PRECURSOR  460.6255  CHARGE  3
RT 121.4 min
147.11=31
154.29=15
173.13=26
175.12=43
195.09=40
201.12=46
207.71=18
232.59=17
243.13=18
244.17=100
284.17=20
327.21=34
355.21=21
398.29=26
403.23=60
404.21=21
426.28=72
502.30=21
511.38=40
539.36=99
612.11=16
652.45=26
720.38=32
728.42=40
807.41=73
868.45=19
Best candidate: RGIVLLEELLPK (99%)
Chemical formula: C64H114N16O17 | Monoisotopic mass: 1378.8548 Da | Precursor error: -0.1 ppm | Share of listed intensity explained: 50% | Bond coverage: 6 of 11 | Protein match: Mitochondrial fission 1 protein (Fis1, Q9CQ92) | Precursor neutral mass: 1378.855 Da
Ion assignments: 147.11 [y1], 244.17 [y2], 728.42 [y6], 327.21 [b3], 426.28 [b4], 539.36 [b5], 652.45 [b6], 398.29 [a4], 511.38 [a5], 243.13 [internal LE]

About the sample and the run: Organism(s): Mus musculus. Proteins were digested with trypsin. Instrument used: Orbitrap Exploris 480. Fragmentation used: HCD.